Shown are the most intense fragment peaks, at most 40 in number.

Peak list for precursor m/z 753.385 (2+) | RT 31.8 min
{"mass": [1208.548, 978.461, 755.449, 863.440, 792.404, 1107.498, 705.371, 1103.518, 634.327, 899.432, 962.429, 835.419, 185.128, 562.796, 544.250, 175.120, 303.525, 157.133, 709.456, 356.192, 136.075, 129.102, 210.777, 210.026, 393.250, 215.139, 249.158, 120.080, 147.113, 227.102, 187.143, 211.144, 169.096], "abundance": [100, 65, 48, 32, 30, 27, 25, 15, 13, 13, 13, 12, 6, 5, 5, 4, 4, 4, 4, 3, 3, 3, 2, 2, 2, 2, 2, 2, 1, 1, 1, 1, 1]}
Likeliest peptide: AILTEDASASGMIAR [99%]
Calculated monoisotopic mass: 1504.7555 Da
Explained intensity: 68%
Bond coverage: 9 of 14
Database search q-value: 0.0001
Protein's organism: Chlamydomonas reinhardtii
Observed mass: 1504.755 Da
Marked peaks: 157.13 a2+, 175.12 y1+, 185.13 b2+, 187.14 int(LT-CO), 215.14 int(LT), 634.33 y6+, 705.37 y7+, 792.40 y8+, 863.44 y9+, 978.46 y10+, 1107.50 y11+, 1208.55 y12+

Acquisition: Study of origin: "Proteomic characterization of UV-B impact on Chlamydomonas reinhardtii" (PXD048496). Species sampled: Chlamydomonas reinhardtii. The sample: material: cells, membrane-enriched pellet; treatment: control (UV-B blocked); time: 16 h; medium: High Salt Medium. Digested with trypsin. MS instrument: Q Exactive HF.